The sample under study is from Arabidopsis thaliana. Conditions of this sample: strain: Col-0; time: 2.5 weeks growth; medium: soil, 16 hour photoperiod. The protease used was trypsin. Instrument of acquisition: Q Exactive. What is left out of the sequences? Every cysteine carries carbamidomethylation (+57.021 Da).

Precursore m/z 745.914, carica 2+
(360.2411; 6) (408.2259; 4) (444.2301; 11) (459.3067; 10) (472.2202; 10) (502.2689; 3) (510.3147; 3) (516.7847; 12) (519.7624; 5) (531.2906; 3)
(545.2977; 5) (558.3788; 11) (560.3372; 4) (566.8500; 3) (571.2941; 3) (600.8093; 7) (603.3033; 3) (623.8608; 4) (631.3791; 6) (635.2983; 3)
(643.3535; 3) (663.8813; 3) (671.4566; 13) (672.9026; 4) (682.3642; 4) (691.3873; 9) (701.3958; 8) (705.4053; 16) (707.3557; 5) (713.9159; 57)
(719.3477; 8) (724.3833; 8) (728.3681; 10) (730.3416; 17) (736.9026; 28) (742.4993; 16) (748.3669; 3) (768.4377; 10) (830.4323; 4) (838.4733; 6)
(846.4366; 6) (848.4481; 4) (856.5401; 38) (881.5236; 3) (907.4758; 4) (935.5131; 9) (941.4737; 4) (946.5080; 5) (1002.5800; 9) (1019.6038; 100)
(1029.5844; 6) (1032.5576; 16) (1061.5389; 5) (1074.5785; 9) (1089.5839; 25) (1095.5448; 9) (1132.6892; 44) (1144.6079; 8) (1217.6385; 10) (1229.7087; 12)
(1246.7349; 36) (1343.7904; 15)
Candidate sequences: {"M(ox)PNIYNALVVKGR": "confident, 99%"}
Modifications: oxidation on M1; Formula: C66H111N19O18S; Calculated monoisotopic mass: 1489.8075 Da; Intensity explained: 60%; Bonds covered: 10 of 12; Protein's organism: Arabidopsis thaliana; Order not fixed by the main ion series: K11-R13
Peak assignments:
- y3, 360.2411
- b4-CH4SO, 408.2259
- a4, 444.2301
- y4, 459.3067
- b4, 472.2202
- y9++, 510.3147
- y5, 558.3788
- y10++, 566.8500
- b5-CH4SO, 571.2941
- b5, 635.2983
- y12-NH3++, 663.8813
- y6, 671.4566
- precursor-CH4SO++, 713.9159
- precursor-H2O++, 736.9026
- y7, 742.4993
- y8, 856.5401
- y9-NH3, 1002.5800
- y9, 1019.6038
- y10, 1132.6892
- y11-NH3, 1229.7087
- y11, 1246.7349
- y12, 1343.7904